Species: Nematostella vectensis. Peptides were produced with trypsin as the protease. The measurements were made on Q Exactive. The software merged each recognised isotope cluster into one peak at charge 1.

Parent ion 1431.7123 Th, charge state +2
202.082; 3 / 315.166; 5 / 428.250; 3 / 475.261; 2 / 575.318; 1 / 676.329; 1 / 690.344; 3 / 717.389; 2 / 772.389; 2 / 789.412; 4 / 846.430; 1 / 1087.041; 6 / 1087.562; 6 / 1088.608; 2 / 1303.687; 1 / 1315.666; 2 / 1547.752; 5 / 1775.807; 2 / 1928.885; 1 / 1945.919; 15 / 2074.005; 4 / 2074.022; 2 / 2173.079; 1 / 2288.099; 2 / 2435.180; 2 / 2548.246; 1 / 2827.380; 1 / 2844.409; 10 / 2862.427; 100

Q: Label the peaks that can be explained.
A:
ion	m/z
y4	475.261
y6	717.389
y7	846.430
y11	1303.687
y13	1547.752
y16	1945.919
y17	2074.005
y18	2173.079
y18++	1087.041
y19	2288.099
y20	2435.180
y21	2548.246
b2	202.082
b3	315.166
b4	428.250
b5	575.318
b6	690.344
b7	789.412
b11	1315.666
b15	1775.807
y16-NH3	1928.885
b7-NH3	772.389
p	2862.427

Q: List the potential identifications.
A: SNIIFDVKPWDDETDLKELENSVR
Confidence: 99%

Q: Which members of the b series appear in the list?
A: b2, b3, b4, b5, b6, b7, b11 and b15.

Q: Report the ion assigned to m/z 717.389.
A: m/z 717.389: y6, the last 6 residues (LENSVR), charge 1+.

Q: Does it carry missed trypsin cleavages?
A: 1, on the C-terminal side of K17.

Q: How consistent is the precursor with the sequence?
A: The mass error is +0.6 ppm, as the calculated m/z is 1431.7114.